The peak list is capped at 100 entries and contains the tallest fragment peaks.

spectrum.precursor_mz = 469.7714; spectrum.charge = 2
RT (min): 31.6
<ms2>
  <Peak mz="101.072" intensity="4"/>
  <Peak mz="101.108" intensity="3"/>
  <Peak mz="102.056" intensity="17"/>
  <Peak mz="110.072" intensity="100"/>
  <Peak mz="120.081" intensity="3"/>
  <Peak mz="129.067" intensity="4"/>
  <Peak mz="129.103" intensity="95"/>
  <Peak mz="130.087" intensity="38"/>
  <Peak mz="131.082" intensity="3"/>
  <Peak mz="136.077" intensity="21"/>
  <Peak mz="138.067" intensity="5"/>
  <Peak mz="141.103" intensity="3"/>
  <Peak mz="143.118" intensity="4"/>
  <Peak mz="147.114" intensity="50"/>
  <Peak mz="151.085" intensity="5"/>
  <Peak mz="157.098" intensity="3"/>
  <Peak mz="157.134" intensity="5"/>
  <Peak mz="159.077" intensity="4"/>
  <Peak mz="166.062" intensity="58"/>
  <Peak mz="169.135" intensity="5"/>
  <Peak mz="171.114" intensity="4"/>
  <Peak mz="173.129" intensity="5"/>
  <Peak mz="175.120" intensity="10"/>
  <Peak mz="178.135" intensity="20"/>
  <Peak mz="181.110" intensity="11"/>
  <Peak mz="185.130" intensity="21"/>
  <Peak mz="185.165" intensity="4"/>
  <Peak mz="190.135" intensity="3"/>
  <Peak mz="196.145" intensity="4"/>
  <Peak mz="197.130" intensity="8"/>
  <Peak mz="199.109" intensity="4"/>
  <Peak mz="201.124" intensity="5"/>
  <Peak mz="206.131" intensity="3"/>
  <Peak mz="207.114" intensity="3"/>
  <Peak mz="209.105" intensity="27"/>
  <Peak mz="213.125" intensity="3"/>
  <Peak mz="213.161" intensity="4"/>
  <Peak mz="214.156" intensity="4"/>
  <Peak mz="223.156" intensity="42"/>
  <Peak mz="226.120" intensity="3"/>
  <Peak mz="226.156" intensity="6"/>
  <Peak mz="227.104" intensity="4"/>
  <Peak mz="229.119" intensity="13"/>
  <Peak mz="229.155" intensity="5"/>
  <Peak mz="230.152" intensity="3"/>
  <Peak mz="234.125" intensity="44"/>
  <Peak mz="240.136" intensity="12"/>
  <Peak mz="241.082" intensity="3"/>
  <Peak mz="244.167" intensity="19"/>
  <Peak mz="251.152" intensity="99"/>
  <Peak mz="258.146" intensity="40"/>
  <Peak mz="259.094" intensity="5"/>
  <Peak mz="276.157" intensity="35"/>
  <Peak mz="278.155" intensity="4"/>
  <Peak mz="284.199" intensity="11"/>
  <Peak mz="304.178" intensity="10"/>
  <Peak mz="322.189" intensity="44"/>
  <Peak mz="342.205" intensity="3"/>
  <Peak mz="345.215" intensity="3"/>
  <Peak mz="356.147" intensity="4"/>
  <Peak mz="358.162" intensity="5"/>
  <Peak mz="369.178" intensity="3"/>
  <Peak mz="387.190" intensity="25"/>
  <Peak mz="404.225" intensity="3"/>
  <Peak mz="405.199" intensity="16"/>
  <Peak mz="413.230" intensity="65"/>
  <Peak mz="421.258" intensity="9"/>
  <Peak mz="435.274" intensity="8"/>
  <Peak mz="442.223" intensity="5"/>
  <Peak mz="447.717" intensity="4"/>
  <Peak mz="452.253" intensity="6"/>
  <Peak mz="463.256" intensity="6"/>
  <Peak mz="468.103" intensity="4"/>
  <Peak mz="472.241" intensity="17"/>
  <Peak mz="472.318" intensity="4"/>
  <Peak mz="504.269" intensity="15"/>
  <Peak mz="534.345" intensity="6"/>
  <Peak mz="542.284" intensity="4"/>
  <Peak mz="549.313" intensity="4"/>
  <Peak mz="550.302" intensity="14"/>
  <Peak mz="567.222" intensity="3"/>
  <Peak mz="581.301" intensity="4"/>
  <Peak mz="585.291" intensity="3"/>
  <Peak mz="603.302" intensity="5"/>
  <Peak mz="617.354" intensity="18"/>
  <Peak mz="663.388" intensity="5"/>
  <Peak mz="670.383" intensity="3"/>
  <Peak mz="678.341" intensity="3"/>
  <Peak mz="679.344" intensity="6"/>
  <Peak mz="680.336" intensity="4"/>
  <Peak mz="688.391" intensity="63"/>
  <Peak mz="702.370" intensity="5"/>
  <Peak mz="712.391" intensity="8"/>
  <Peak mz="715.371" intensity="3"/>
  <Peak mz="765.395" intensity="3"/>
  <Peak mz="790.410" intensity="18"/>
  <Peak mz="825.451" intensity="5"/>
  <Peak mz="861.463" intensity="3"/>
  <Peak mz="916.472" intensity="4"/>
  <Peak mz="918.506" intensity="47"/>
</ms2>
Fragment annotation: 147.114 -> y1, 276.157 -> y2, 405.199 -> y3, 504.269 -> y4, 617.354 -> y5, 688.391 -> y6, 825.451 -> y7, 413.230 -> y7 2+, 251.152 -> b2, 322.189 -> b3, 435.274 -> b4, 534.345 -> b5, 663.388 -> b6, 129.103 -> y1-H2O, 130.087 -> y1-NH3, 258.146 -> y2-H2O, 387.190 -> y3-H2O, 670.383 -> y6-H2O, 404.225 -> y7-H2O 2+, 304.178 -> b3-H2O, 223.156 -> a2, 157.134 -> internal AL-CO, 181.110 -> internal HA-CO, 185.130 -> internal AL, 185.165 -> internal LV-CO, 201.124 -> internal VE-CO, 209.105 -> internal HA, 213.161 -> internal LV, 229.119 -> internal VE, 241.082 -> internal EE-H2O, 259.094 -> internal EE, 284.199 -> internal ALV, 342.205 -> internal LVE, 358.162 -> internal VEE, 421.258 -> internal HALV, 101.108 -> imm K, 102.056 -> imm E, 110.072 -> imm H
Candidate peptides:
#1 LHALVEEK (confidence 0.99)
Elemental formula: C42H71N11O13; Monoisotopic mass: 937.5233 Da; Precursor mass error: +5.3 ppm; Share of listed intensity explained: 66%; Source protein: ATP-dependent RNA helicase SUB2 (SUB2, A0A1D8PKZ3); Position in protein: 182-189; Organism: Candida albicans

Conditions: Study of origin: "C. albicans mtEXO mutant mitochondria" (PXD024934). Source species: Candida albicans. Experimental condition: material: isolated mitochondria; extract: FASP trypsin digest. Digestion was done with trypsin. The mass spectrometer used was LTQ Orbitrap Elite, with HCD as the fragmentation method.